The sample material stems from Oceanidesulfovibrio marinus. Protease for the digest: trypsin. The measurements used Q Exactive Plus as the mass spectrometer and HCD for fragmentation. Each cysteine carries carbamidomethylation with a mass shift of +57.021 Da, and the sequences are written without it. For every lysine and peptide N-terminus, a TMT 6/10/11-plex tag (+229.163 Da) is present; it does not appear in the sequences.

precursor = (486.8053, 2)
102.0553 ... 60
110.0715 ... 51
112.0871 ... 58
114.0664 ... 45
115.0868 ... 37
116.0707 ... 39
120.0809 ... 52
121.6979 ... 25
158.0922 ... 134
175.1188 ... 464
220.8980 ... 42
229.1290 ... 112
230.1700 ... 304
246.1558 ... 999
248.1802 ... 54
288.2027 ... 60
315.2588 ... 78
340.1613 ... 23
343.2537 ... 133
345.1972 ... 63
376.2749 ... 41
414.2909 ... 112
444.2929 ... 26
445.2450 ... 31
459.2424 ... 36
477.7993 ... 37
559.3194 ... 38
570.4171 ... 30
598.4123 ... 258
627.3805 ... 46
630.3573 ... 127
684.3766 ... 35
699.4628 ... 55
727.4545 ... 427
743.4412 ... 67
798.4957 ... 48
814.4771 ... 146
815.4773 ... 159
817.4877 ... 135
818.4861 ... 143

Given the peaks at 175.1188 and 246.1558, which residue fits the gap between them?
Taking the difference yields 71.0370, in agreement with alanine (A), residue mass 71.0371.

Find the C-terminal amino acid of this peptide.
Arginine, i.e. R.

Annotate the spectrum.
175.1188	y1
246.1558	y2
559.3194	y5
630.3573	y6
343.2537	b1
414.2909	b2
598.4123	b4
727.4545	b5
798.4957	b6
158.0922	y1-17
229.1290	y2-17
315.2588	a1
570.4171	a4
699.4628	a5
477.7993	prec-18^2
102.0553	imm(E)
112.0871	imm(R-17)
230.1700	intact tag

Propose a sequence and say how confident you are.
LAALEAR
Posterior probability: 95%